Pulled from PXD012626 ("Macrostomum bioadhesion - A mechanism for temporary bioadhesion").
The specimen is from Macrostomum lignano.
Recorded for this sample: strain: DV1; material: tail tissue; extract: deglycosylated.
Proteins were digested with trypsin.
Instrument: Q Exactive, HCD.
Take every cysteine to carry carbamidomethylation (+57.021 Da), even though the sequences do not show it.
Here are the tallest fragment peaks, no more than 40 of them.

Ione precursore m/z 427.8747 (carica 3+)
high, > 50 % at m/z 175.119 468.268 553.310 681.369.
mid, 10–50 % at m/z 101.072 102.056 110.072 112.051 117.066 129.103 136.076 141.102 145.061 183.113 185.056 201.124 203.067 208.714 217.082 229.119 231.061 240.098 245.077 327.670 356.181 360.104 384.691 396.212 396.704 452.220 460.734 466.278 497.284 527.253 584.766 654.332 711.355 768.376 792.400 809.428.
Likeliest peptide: LDDEQQSYKR - very high
Elemental formula: C53H84N16O21; Calculated mass: 1280.5997 Da; Explained intensity: 56%; Bonds covered: 7 of 9; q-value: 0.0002
Identified fragments: 101.072 is Q immonium, 102.056 is E immonium, 136.076 is Y immonium, 175.119 is y1, 201.124 is a2, 203.067 is int(DD-CO), 217.082 is int(DE-CO), 229.119 is b2, 231.061 is int(DD), 245.077 is int(DE), 360.104 is int(DDE), 396.212 is y6-H2O++, 396.704 is y6-NH3++, 460.734 is y7-H2O++, 466.278 is y3, 527.253 is y8++, 553.310 is y4, 584.766 is y9++, 681.369 is y5, 792.400 is y6-NH3, 809.428 is y6